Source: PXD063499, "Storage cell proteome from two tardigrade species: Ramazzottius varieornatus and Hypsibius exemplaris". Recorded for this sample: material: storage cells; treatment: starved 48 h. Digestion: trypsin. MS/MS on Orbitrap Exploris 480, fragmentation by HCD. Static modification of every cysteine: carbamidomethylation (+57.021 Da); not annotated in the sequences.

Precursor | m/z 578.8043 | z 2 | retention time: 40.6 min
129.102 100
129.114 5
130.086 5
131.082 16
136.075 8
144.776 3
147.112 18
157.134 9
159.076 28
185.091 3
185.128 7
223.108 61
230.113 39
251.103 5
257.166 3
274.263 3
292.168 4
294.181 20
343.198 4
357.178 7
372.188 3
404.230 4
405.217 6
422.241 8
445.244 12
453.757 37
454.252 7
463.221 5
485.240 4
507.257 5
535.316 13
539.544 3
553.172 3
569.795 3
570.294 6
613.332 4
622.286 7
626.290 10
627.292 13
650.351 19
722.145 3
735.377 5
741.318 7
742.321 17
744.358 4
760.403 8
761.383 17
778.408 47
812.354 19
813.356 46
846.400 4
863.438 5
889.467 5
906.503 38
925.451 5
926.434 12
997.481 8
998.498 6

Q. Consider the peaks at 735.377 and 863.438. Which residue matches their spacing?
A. They sit 128.061 apart, and that matches glutamine (Q) (residue mass 128.059).

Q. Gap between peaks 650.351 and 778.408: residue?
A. The interval measures 128.057 and matches glutamine (Q), residue mass 128.059.

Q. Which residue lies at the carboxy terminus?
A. It is lysine (K).

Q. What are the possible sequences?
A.
1) SYKQDIQFK	confident

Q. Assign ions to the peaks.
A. 147.11 = y1; 294.18 = y2; 422.24 = y3; 535.32 = y4; 650.35 = y5; 778.41 = y6; 906.50 = y7; 453.76 = y7^2+; 251.10 = b2; 507.26 = b4; 622.29 = b5; 735.38 = b6; 863.44 = b7; 129.10 = y1-18; 130.09 = y1-17; 404.23 = y3-18; 405.22 = y3-17; 760.40 = y6-18; 761.38 = y6-17; 889.47 = y7-17; 445.24 = y7-17^2+; 846.40 = b7-17; 223.11 = a2; 569.80 = prec-18^2+; 570.29 = prec-17^2+; 292.17 = internal YK; 357.18 = internal QDI; 372.19 = internal KQD; 485.24 = internal QDIQ; 136.08 = imm. Y
Further peaks fit a co-eluting peptide: SAALADYSNSR/2 at m/z 577.78, with 159.08 = b2; 230.11 = b3; 343.20 = b4; 626.29 = y5; 741.32 = y6; 812.35 = y7